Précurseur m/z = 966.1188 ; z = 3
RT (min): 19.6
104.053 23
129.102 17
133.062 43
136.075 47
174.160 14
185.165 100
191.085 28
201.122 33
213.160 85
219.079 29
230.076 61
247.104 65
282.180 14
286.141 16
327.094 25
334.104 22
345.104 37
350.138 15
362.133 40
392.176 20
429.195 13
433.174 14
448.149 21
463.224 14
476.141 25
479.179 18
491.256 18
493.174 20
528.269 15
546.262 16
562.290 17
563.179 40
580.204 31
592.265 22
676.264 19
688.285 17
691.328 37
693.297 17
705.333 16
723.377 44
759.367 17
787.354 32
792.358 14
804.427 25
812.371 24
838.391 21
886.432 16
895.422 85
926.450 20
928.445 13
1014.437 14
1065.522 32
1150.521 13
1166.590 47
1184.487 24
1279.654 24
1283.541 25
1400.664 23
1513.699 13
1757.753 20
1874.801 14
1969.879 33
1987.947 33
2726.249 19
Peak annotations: 133.062 is y1 +N, 247.104 is y2 +N, 362.133 is y3 +D, 493.174 is y4 +M, 580.204 is y5 +S, 693.297 is y6 +L, 792.358 is y7 +V, 759.367 is y14++, 213.160 is b2 +VL, 491.256 is b4 +YD, 562.290 is b5 +A, 691.328 is b6 +E, 804.427 is b7 +L, 230.076 is y2-NH3, 345.104 is y3-NH3, 476.141 is y4-NH3, 563.179 is y5-NH3, 676.264 is y6-NH3, 1987.947 is b18-H2O, 185.165 is a2, 191.085 is int SM-CO, 219.079 is int SM, 350.138 is int YDA, 448.149 is int SMDN, 463.224 is int LYDA, 479.179 is int YDAE, 104.053 is imm M, 136.075 is imm Y
Plausible peptides:
- VLYDAELSQMQTHVSDTSVVLSMDNN (90%)
Monoisotopic mass: 2895.3266 Da | Mass error: +2.7 ppm | Matched intensity: 53% | Bonds covered: 13 of 25 | Precursor neutral mass: 2895.335 Da | Cleavage: one end was not made by the enzyme

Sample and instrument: Peptides were generated by digestion with trypsin. Instrument: Q Exactive.